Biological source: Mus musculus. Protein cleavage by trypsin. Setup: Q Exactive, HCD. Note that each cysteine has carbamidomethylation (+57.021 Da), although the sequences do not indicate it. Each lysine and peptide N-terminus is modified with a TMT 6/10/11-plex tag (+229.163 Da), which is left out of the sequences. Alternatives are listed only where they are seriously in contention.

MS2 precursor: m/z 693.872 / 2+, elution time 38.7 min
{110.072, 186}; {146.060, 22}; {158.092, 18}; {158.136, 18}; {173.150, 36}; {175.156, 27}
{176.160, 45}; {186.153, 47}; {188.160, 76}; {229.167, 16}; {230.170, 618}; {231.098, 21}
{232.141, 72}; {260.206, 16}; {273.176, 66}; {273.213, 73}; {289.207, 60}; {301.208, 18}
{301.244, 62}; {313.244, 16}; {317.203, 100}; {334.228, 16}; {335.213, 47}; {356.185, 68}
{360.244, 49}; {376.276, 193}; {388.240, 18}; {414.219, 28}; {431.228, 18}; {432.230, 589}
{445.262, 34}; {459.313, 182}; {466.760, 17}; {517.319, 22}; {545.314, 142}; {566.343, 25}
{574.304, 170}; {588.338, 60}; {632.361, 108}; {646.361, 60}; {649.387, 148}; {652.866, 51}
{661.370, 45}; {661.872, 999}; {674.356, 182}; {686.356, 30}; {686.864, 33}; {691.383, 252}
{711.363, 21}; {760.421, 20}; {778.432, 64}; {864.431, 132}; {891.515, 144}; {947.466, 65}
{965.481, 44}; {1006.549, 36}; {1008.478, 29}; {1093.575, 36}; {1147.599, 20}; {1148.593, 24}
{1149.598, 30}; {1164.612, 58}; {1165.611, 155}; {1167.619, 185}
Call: SDLEW[Trp->Kynurenin]M[Oxidation]K [90%]
Modifications: oxidation to kynurenine on W5 and oxidation on M6
Elemental formula: C55[13C]8H101N11[15N]2O19S
Intensity explained: 60%
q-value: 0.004
Protein: Nebulin (Neb, A0A571BF58)
Protein positions: 4353-4359
Organism: Mus musculus
Precursor neutral mass: 1385.729 Da
Order not fixed by the main ion series: none
Peaks accounted for:
{110.072, 186} none; {146.060, 22} none; {158.092, 18} none; {158.136, 18} none; {173.150, 36} none; {175.156, 27} none
{176.160, 45} none; {186.153, 47} none; {188.160, 76} none; {229.167, 16} none; {230.170, 618} intact tag; {231.098, 21} none
{232.141, 72} none; {260.206, 16} none; {273.176, 66} none; {273.213, 73} none; {289.207, 60} a1; {301.208, 18} none
{301.244, 62} none; {313.244, 16} none; {317.203, 100} b1; {334.228, 16} none; {335.213, 47} none; {356.185, 68} none
{360.244, 49} none; {376.276, 193} y1; {388.240, 18} none; {414.219, 28} b2-H2O; {431.228, 18} none; {432.230, 589} b2
{445.262, 34} none; {459.313, 182} y2-CH4SO; {466.760, 17} none; {517.319, 22} a3; {545.314, 142} b3; {566.343, 25} none
{574.304, 170} none; {588.338, 60} none; {632.361, 108} none; {646.361, 60} a4; {649.387, 148} y3-CH4SO; {652.866, 51} none
{661.370, 45} none; {661.872, 999} precursor-CH4SO²⁺; {674.356, 182} b4; {686.356, 30} none; {686.864, 33} none; {691.383, 252} none
{711.363, 21} none; {760.421, 20} none; {778.432, 64} y4-CH4SO; {864.431, 132} b5; {891.515, 144} y5-CH4SO; {947.466, 65} b6-CH4SO
{965.481, 44} none; {1006.549, 36} none; {1008.478, 29} none; {1093.575, 36} none; {1147.599, 20} none; {1148.593, 24} none
{1149.598, 30} none; {1164.612, 58} none; {1165.611, 155} none; {1167.619, 185} none